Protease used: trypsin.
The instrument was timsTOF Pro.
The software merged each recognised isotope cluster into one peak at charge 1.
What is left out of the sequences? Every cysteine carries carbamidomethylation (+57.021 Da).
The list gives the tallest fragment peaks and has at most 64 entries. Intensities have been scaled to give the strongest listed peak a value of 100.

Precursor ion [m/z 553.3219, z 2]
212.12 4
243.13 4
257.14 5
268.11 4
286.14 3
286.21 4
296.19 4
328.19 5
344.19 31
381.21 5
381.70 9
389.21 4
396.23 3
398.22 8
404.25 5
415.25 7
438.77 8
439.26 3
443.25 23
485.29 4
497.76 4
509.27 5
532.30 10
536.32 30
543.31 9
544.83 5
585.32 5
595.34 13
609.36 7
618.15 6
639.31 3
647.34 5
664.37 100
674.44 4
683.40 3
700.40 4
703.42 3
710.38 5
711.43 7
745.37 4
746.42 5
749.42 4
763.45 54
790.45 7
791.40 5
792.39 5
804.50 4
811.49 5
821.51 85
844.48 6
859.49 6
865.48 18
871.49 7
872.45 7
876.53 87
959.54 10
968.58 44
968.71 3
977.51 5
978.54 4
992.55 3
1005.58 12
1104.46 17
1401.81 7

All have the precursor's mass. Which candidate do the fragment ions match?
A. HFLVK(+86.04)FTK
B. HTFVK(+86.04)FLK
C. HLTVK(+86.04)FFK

The answer is A.

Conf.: 0.90
Labelled peaks: 257.14 a2, 398.22 b3, 609.36 y4, 711.43 b5, 804.50 y6-NH3, 821.51 y6, 959.54 b7, 968.58 y7